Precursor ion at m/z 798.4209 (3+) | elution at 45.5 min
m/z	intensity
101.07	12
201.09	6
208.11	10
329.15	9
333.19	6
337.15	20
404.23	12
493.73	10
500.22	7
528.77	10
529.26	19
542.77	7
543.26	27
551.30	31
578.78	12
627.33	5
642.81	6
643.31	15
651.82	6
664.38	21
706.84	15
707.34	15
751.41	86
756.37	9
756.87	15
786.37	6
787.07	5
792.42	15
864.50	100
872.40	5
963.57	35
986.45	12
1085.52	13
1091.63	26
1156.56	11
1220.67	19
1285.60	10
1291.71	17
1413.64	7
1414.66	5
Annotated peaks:
333.19 y3 +GTR
404.23 y4 +A
551.30 y5 +F
664.38 y6 +L
751.41 y7 +S
864.50 y8 +I
963.57 y9 +V
1091.63 y10 +Q
1220.67 y11 +E
1291.71 y12 +A
651.82 b11^2+
208.11 b2-H2O
337.15 b3-NH3
500.22 b4-NH3
627.33 b5-H2O
872.40 b7-NH3
986.45 b8-NH3
493.73 b8-NH3^2+
1085.52 b9-NH3
542.77 b9-H2O^2+
543.26 b9-NH3^2+
1156.56 b10-NH3
578.78 b10-NH3^2+
1285.60 b11-NH3
642.81 b11-H2O^2+
643.31 b11-NH3^2+
1413.64 b12-NH3
706.84 b12-H2O^2+
707.34 b12-NH3^2+
756.37 b13-H2O^2+
756.87 b13-NH3^2+
101.07 a1
792.42 prec-H2O^3+
201.09 internal AE
329.15 internal AEQ
Call: QPQYKPM[+15.9949]NVAEQVISLFAGTR
Est. probability: 0.99
Lower-ranked matches: -
Modified residues: oxidation on M7 | Calculated monoisotopic mass: 2392.2209 Da | Error: +8.3 ppm | Cleavages seen: 10 of 20 | Observed mass: 2392.241 Da | Order not fixed by the main ion series: Q1-V9, G19-R21

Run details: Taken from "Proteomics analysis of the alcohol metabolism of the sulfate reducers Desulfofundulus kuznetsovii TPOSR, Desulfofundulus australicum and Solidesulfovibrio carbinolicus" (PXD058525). Experimental condition: material: cells; genotype: wild type; treatment: electron donor: ethanol; dose: 20 mM; medium: sulfate basal medium with cobalt and vitamin B12; time: mid-exponential phase. Peptides were generated by digestion with trypsin. The mass spectrometer used was Orbitrap Exploris 480, with HCD as the fragmentation method.